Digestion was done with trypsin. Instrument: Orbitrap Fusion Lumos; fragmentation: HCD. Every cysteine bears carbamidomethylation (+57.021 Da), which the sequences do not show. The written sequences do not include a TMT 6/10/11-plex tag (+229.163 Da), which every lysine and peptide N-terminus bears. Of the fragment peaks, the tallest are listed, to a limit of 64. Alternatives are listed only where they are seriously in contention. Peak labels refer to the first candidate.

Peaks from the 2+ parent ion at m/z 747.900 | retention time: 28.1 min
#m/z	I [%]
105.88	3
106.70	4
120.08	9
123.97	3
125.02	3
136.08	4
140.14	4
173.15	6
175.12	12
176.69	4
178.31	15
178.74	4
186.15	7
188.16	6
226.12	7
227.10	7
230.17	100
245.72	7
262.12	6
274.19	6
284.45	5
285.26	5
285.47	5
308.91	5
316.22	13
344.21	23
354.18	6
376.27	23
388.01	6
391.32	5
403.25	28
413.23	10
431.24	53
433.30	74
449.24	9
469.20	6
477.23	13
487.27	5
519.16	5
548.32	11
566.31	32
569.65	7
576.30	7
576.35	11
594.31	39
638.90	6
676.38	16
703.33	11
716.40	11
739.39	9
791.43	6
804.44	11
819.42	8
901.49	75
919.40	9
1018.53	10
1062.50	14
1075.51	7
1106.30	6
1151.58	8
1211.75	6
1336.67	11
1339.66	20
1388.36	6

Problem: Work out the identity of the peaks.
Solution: y1 +K (376.27), y2 +G (433.30), y3 +D (548.32), y4 +Q (676.38), y5 +Q (804.44), y6 +P (901.49), y8 +SY (1151.58), y8++ (576.30), b1 +N (344.21), b2 +S (431.24), b3 +Y (594.31), b5 +PQ (819.42), b7 +QD (1062.50), b2-H2O (413.23), a1 (316.22), a2 (403.25), a3 (566.31), a5 (791.43), parent-NH3++ (739.39), int(PQ) (226.12), int(PQQ) (354.18), int(PQQD) (469.20), Imm-Y (136.08), whole tag (230.17)

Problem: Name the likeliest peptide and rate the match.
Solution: NSYPQQDGK
Certainty: 99%

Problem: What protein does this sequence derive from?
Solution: Prolyl endopeptidase (Prep, Q9QUR6), residues 188 to 196.

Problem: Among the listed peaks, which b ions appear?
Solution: b1, b2, b3, b5 and b7.

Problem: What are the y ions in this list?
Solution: y1, y2, y3, y4, y5, y6 and y8.